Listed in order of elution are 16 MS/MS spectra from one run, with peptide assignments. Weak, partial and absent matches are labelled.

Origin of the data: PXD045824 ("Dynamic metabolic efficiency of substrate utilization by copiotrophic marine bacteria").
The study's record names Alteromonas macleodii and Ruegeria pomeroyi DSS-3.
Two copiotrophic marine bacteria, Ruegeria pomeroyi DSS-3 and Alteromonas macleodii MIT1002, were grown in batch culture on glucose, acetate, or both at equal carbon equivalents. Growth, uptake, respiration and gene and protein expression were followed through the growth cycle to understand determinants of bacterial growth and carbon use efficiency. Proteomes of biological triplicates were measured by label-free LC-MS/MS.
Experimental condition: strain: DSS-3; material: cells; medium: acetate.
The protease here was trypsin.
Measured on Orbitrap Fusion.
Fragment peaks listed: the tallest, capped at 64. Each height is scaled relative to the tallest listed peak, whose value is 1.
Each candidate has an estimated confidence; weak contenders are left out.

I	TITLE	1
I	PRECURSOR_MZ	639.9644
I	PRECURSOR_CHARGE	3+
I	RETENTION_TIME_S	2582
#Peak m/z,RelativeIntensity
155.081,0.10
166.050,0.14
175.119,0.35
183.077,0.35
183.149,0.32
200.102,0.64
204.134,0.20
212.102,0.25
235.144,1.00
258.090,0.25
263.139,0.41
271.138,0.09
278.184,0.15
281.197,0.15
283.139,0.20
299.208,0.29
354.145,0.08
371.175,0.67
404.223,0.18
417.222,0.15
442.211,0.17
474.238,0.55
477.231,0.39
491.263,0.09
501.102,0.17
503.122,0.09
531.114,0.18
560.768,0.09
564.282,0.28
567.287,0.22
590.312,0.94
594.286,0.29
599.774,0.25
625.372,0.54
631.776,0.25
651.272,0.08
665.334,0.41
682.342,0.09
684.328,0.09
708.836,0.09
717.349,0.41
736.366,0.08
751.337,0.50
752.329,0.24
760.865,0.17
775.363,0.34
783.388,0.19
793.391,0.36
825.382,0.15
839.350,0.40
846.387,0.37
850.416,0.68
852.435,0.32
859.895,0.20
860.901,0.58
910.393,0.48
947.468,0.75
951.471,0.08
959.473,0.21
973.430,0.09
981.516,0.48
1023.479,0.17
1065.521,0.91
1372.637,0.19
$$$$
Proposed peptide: unassigned
Several fragments fit a peptide of similar m/z: AQAESRDNTPGGATFNGAR/3 at m/z 640.64, with 175.12 [y1], 200.10 [b2], 271.14 [b3], 417.22 [y4], 665.33 [y6], 793.39 [y8], 850.42 [y9], 947.47 [y10], 973.43 [b9]

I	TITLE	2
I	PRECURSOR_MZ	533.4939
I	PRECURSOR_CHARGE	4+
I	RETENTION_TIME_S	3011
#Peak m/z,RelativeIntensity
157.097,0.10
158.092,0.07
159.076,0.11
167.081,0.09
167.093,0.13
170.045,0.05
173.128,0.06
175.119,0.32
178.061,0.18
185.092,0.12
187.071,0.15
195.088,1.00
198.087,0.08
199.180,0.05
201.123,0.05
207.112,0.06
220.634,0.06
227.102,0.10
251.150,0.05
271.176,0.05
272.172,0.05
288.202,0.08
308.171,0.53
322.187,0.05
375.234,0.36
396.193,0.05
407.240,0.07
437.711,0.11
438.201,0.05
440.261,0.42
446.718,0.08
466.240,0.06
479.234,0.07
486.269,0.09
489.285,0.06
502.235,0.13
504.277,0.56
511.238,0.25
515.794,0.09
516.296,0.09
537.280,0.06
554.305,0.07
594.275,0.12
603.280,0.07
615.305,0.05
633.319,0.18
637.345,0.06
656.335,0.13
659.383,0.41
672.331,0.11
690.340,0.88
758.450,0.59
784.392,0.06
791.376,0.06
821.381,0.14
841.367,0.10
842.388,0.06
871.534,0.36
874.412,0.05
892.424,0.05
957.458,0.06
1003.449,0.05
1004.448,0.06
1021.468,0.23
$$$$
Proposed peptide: no confident match
Several fragments fit a peptide of similar m/z: GHIVGIVTNR/2 at m/z 533.31, with 175.12 [y1], 195.09 [b2], 308.17 [b3], 407.24 [b4], 659.38 [y6], 758.45 [y7], 871.53 [y8]

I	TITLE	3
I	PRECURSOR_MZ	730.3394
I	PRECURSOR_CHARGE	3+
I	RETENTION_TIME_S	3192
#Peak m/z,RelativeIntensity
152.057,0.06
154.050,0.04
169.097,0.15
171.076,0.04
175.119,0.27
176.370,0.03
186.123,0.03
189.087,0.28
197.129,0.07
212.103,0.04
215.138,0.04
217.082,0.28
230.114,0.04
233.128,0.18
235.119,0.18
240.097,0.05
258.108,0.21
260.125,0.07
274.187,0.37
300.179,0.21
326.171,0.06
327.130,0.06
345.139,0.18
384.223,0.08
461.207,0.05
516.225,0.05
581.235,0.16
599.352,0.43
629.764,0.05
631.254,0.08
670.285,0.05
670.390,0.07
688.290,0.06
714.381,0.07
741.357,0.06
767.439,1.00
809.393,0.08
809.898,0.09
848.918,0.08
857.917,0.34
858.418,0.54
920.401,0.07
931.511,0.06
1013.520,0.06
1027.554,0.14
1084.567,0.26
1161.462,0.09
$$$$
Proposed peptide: no reliable match
Several fragments fit a peptide of similar m/z: SEQEPHSGHDGPYPAPVEVR/3 at m/z 730.01, with 175.12 [y1], 217.08 [b2], 274.19 [y2], 345.14 [b3], 599.35 [y5], 670.39 [y6], 767.44 [y7], 1027.55 [y9], 1161.46 [b11]

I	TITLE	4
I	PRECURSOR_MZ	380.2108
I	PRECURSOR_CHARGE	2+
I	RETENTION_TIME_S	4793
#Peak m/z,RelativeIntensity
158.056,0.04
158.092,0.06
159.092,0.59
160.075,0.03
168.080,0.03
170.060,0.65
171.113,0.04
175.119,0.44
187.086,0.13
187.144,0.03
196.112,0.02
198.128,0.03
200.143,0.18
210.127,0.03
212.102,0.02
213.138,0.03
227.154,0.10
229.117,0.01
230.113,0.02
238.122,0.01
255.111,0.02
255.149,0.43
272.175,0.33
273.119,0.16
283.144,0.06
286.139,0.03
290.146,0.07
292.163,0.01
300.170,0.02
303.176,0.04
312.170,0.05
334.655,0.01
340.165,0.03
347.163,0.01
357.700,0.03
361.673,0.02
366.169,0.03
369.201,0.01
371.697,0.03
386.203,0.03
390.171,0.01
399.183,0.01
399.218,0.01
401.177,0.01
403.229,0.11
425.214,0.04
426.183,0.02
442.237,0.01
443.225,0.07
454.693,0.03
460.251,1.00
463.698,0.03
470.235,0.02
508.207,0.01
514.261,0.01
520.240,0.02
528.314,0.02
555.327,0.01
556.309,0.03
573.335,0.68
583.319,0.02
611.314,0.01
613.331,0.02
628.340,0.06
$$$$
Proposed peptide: no peptide assigned

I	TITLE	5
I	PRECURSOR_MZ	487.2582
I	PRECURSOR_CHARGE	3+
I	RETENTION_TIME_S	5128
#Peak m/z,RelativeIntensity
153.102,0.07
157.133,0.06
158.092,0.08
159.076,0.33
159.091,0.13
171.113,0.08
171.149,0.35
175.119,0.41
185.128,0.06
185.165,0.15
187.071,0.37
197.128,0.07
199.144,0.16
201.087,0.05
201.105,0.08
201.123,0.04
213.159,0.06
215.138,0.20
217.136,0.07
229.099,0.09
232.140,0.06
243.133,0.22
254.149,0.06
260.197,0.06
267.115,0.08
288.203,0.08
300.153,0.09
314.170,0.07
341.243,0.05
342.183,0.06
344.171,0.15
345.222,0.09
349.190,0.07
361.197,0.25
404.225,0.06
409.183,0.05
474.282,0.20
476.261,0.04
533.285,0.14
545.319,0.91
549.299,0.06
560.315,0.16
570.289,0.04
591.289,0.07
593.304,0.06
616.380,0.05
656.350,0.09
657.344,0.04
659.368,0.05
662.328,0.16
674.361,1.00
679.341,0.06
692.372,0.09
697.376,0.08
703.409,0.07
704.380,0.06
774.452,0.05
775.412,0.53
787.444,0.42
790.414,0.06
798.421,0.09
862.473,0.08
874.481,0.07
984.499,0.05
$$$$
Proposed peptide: unassigned
Several fragments fit a peptide of similar m/z: VAEQAALASASLIGR/3 at m/z 486.28, with 171.11 [b2], 175.12 [y1], 232.14 [y2], 300.15 [b3], 345.22 [y3], 570.29 [b6], 616.38 [y6], 703.41 [y7], 774.45 [y8]

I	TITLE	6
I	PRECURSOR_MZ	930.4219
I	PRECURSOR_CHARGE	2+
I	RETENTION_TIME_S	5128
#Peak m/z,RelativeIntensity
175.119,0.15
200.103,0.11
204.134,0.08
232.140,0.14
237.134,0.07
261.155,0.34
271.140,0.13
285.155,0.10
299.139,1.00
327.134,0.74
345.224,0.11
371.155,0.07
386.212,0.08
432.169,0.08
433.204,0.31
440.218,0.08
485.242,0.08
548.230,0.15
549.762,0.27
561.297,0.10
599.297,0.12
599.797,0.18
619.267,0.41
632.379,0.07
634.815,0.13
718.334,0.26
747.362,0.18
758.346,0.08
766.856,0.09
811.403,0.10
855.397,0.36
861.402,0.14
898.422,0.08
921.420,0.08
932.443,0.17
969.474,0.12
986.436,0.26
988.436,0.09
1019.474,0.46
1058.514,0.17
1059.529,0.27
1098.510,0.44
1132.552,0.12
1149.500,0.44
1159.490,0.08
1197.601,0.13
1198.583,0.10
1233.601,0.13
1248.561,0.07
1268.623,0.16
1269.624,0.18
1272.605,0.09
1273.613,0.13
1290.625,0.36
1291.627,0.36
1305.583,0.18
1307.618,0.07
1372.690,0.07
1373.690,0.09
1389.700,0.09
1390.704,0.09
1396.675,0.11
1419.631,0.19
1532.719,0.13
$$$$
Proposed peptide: no reliable match
Several fragments fit a peptide of similar m/z: AASRPVNDSAEVAQVGTISANGESEIGR/3 at m/z 929.13, with 175.12 [y1], 232.14 [y2], 345.22 [y3], 386.21 [b4], 561.30 [y5], 747.36 [y7], 811.40 [b8], 861.40 [y8], 932.44 [y9], 969.47 [b10], 1019.47 [y10], 1098.51 [b11], 1132.55 [y11], 1233.60 [y12], 1268.62 [b13], 1290.63 [y13], 1389.70 [y14], 1396.68 [b14]

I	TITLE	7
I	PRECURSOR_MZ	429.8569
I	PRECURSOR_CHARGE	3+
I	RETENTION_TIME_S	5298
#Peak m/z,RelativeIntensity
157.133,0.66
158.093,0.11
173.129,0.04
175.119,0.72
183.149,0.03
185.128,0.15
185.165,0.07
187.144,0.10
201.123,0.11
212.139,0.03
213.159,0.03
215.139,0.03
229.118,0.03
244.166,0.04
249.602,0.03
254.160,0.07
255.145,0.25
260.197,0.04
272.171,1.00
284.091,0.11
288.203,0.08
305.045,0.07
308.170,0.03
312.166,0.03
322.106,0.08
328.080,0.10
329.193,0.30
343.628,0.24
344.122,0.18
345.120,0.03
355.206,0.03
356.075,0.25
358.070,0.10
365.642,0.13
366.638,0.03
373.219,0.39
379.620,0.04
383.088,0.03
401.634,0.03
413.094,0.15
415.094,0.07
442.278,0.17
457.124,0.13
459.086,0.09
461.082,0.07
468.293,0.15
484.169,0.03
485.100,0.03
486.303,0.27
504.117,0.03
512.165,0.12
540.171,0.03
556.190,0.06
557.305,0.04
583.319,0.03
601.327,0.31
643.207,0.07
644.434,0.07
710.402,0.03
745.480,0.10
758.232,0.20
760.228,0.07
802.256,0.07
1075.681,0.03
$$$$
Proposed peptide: unknown

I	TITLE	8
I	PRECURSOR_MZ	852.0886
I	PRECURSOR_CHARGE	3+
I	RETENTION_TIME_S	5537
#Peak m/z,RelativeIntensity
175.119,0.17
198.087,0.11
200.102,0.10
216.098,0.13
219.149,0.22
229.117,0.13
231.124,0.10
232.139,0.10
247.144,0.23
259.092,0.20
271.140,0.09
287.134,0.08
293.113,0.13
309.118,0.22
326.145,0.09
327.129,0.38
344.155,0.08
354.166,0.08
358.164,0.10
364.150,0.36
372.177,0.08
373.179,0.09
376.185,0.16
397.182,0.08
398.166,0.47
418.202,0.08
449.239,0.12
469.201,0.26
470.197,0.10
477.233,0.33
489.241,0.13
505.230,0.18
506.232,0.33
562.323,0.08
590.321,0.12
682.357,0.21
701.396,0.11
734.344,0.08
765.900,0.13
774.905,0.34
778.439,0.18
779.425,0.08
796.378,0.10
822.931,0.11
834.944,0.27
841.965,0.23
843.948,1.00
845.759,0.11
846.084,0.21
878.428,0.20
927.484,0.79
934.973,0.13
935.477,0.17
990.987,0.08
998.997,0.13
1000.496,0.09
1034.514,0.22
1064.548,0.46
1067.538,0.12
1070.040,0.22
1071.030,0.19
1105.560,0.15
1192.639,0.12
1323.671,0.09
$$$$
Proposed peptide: not identified

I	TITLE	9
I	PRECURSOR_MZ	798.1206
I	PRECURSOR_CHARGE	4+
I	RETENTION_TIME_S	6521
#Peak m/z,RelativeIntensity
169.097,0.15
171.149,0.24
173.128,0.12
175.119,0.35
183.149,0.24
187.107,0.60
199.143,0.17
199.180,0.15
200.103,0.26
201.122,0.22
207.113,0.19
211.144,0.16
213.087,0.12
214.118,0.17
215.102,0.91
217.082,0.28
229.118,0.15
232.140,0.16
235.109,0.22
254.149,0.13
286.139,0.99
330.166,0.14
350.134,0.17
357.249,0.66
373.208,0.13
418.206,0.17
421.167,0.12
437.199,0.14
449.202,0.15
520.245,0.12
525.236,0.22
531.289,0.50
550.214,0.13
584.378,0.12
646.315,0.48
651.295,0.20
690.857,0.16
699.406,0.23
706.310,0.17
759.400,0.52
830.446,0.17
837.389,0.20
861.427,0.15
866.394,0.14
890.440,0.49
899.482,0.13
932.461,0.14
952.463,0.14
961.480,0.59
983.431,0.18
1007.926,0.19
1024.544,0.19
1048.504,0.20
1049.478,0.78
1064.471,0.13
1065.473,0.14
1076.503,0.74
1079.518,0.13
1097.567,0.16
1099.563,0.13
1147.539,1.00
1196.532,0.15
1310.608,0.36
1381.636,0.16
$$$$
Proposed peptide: no reliable match
Several fragments fit a peptide of similar m/z: DVAYADAMIDLGEGR/2 at m/z 798.37, with 175.12 [y1], 215.10 [b2], 232.14 [y2], 286.14 [b3], 418.21 [y4], 449.20 [b4], 531.29 [y5], 646.32 [y6], 759.40 [y7], 890.44 [y8], 961.48 [y9], 1076.50 [y10], 1147.54 [y11], 1310.61 [y12], 1381.64 [y13]

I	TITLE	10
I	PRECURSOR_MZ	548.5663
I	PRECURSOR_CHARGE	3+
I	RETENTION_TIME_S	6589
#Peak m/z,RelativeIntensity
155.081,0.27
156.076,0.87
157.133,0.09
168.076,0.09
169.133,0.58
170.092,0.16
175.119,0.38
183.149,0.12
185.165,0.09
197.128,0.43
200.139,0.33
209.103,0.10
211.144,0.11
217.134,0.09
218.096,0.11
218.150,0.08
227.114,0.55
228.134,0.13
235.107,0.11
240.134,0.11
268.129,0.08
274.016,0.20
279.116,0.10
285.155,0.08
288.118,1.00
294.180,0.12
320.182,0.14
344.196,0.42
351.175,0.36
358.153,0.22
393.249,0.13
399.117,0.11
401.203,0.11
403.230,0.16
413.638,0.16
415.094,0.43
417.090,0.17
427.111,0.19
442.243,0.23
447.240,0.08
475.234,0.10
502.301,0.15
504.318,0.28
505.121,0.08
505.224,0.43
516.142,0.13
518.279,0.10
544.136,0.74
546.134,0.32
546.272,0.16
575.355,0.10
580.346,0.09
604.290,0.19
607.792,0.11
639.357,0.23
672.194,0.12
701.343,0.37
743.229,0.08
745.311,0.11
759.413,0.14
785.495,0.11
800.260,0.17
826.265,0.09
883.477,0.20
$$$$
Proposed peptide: unassigned
Several fragments fit a peptide of similar m/z: QGVFSEDPFHVLDR/3 at m/z 549.27, with 175.12 [y1], 285.16 [b3], 403.23 [y3], 502.30 [y4], 639.36 [y5], 883.48 [y7]

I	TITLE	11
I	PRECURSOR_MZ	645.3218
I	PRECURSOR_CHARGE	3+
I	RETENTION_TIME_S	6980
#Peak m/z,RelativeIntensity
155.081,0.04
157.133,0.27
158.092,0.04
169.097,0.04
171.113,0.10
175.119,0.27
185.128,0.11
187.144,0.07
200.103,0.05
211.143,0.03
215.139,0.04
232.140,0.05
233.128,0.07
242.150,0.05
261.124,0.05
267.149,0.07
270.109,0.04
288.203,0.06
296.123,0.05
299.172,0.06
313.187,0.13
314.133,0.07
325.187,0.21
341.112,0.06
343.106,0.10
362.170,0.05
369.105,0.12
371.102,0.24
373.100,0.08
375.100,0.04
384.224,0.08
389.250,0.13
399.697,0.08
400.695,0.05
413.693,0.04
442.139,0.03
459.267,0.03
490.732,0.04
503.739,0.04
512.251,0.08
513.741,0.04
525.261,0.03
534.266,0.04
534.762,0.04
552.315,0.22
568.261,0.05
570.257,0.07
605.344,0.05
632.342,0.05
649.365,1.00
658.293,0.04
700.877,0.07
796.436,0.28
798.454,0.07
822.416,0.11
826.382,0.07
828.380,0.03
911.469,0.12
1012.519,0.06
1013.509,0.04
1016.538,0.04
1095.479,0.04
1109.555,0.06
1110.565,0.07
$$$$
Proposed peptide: unidentified

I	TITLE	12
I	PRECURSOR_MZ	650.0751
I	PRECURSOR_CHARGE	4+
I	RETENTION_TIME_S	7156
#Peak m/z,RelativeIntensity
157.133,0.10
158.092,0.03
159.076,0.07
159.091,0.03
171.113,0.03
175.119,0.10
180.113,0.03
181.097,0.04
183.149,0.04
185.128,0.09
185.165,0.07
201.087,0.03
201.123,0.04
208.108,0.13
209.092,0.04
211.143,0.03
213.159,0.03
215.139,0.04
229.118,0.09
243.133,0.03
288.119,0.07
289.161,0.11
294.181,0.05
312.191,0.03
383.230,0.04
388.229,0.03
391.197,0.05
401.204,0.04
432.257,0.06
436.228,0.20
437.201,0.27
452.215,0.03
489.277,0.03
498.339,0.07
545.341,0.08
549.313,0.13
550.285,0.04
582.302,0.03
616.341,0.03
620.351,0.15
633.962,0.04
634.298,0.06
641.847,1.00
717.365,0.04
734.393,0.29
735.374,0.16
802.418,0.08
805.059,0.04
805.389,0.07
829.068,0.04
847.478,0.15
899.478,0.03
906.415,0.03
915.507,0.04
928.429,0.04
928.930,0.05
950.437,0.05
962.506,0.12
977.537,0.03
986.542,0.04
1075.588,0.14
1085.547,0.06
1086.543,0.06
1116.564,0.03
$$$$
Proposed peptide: unidentified

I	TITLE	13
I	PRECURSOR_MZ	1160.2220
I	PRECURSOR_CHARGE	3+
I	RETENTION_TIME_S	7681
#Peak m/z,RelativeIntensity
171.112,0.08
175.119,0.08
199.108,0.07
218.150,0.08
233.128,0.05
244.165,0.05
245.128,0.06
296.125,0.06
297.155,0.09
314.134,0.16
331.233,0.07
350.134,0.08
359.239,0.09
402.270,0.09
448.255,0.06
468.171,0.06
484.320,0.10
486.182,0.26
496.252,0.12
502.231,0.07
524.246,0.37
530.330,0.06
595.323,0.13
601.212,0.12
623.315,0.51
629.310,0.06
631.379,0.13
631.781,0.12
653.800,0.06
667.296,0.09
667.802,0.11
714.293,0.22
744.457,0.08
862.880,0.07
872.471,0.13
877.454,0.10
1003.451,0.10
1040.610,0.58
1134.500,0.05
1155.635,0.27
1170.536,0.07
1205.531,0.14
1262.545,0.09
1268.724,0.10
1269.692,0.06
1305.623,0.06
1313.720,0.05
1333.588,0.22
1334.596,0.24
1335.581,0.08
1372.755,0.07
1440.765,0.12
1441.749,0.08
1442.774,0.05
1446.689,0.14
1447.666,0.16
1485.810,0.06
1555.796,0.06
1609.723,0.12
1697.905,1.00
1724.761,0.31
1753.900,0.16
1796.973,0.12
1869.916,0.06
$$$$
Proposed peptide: unidentified

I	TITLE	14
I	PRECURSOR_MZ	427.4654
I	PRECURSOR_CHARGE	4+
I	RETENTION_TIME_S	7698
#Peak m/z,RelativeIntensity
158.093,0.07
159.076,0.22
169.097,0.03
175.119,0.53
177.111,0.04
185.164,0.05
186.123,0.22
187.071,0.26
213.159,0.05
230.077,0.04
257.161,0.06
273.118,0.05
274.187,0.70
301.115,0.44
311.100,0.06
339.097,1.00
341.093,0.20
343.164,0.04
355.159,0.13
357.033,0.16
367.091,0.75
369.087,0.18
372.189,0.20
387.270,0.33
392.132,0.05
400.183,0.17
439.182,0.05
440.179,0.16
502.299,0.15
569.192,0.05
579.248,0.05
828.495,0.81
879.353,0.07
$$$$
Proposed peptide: not identified

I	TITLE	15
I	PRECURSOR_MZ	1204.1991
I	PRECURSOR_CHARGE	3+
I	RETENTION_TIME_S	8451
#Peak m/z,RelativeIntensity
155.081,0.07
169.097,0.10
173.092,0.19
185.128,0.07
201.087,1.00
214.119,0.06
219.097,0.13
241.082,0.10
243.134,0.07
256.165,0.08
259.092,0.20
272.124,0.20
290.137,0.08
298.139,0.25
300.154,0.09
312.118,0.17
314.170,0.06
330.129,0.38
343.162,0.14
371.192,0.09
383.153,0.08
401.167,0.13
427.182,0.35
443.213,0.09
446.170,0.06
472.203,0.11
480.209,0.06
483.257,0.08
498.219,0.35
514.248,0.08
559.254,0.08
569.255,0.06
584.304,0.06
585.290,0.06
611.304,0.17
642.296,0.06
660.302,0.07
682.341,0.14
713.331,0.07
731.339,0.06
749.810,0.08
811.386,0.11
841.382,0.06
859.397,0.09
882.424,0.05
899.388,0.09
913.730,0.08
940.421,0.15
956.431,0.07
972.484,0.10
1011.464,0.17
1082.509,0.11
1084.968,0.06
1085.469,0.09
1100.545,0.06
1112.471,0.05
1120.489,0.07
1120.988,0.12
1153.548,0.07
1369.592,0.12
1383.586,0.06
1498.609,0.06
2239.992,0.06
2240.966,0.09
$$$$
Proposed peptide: unknown

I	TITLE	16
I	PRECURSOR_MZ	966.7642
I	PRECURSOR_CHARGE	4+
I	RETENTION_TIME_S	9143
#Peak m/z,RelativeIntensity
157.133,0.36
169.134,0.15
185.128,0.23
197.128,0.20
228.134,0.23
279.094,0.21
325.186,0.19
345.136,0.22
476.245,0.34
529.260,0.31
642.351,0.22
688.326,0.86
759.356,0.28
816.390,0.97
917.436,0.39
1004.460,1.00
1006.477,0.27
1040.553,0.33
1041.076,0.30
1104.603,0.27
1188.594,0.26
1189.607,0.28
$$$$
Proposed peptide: NLDTLGEGQDVMLKLTIPSTANLYDVLADHPRVVR - doubtful, 30%
Identified fragments: 228.13 [b2]